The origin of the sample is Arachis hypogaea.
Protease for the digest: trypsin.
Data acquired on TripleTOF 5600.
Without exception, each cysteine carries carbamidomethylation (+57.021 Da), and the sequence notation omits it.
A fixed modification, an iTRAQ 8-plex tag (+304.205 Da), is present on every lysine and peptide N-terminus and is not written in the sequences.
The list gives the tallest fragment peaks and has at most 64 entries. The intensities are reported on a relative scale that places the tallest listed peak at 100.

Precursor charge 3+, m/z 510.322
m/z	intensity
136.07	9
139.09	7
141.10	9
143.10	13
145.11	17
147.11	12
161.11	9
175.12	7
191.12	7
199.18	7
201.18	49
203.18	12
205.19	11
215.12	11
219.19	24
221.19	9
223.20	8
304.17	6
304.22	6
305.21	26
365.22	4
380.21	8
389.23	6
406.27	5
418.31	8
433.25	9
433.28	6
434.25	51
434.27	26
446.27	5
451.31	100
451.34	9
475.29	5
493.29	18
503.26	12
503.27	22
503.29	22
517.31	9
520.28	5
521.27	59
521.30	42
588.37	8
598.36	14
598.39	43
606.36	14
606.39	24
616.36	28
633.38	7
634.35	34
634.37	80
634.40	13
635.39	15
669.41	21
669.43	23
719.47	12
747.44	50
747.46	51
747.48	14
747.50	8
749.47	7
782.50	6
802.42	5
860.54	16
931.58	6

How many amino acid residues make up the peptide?
Its length is 8 residues.

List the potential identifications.
ESLLLAFK
ID confidence: 0.99

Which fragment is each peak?
* 305.21 = intact tag
* 434.25 = b1
* 451.31 = y1
* 493.29 = a2
* 503.27 = b2-H2O
* 598.39 = y2
* 616.36 = b3-H2O
* 634.37 = b3
* 669.43 = y3
* 719.47 = a4
* 747.46 = b4
* 782.50 = y4
* 860.54 = b5
* 931.58 = b6

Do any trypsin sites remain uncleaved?
Zero missed sites.

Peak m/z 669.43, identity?
m/z: 669.43 | Ion: y3 | Description: the last 3 residues (AFK), charge 1+

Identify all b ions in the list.
b1, b3, b4, b5 and b6.

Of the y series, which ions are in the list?
y1, y2, y3 and y4.